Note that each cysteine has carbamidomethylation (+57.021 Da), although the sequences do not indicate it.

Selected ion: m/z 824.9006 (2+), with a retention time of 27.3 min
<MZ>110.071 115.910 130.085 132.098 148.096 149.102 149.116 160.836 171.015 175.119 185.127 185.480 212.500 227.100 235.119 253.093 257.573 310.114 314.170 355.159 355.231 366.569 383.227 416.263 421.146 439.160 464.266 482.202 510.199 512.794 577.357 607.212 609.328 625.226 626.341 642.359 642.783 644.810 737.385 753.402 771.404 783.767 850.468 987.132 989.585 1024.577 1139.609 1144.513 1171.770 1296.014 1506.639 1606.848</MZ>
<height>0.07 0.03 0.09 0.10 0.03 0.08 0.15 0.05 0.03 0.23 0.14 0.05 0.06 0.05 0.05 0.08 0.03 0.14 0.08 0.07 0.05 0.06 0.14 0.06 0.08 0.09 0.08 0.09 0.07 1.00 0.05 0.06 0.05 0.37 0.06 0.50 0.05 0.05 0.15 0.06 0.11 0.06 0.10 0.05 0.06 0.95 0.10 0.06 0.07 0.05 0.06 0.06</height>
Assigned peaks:
y1 +R 175.12
y3 +QL 416.26
y5 +PE 642.36
y6 +E 771.40
y7++ +K[Dimethyl] 464.27
y8 +P 1024.58
y8++ 512.79
y9 +D 1139.61
b5 510.20
b6 +D 625.23
y6-H2O 753.40
b6-H2O 607.21
a5 482.20
int. HD 253.09
int. GHD 310.11
int. PK[Dimethyl]E 383.23
int. EGHD 439.16
int. PK[Dimethyl]EPE 609.33
int. PK[Dimethyl]EPEQ 737.39
imm. H 110.07
Suggested sequence: GEEGHDPK[Dimethyl]EPEQLR (prob. 90%)
Mods: dimethylation on K8; Formula: C69H109N21O26; Monoisotopic mass: 1647.7853 Da; Intensity explained: 68%; Protein: Heterogeneous nuclear ribonucleoprotein A3 (Hnrnpa3, Q8BG05); Protein positions: 22-35; Neutral mass: 1647.787 Da; Stretches of unproven order: G1-H5, P10-E11, Q12-L13

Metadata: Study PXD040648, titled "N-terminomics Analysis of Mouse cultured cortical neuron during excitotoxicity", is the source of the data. organism=Mus musculus. Recorded for this sample: strain: C57BL/6; material: primary cortical neurons (embryonic, 7 days in vitro); medium: neurobasal medium with B27; extract: N-terminal peptide enrichment (TAILS); fraction: fraction 1. Digestion protease: trypsin. Mass spectrometer: LTQ Orbitrap. Fragmentation method: HCD.